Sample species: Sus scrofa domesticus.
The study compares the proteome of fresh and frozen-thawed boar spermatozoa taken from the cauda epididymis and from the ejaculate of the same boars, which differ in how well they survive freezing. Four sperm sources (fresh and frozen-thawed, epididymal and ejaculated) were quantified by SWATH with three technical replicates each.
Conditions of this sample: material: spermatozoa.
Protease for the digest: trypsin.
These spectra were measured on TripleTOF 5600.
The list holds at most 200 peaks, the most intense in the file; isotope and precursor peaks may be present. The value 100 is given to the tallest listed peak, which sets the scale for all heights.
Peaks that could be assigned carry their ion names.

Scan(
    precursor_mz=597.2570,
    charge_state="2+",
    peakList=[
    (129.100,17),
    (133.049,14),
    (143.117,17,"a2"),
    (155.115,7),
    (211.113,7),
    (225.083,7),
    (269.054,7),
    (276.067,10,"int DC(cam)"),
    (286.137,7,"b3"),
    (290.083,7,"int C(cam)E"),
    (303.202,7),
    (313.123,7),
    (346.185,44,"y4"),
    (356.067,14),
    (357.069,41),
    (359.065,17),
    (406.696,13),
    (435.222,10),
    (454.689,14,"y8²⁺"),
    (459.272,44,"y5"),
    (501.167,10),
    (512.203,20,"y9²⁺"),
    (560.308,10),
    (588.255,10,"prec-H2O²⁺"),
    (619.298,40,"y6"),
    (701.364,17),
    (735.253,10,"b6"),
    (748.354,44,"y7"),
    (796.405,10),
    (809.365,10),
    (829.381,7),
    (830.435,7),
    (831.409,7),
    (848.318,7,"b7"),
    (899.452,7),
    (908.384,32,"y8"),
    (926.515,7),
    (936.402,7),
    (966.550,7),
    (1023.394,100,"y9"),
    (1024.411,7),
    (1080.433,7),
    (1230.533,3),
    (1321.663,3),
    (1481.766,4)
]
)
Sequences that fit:
  GIDC(cam)EC(cam)LGGGR, very strong
Mods: carbamidomethylation on C4 and carbamidomethylation on C6; Formula: C45H76N16O18S2; Calculated monoisotopic mass: 1192.4965 Da; Precursor mass error: +2.5 ppm; Matched intensity: 58%; Backbone bonds with an ion: 6 of 10; Protein: 14 kDa phosphohistidine phosphatase (PHPT1, P59083); Observed mass: 1192.499 Da; Order not fixed by the main ion series: G1-I2, G8-R11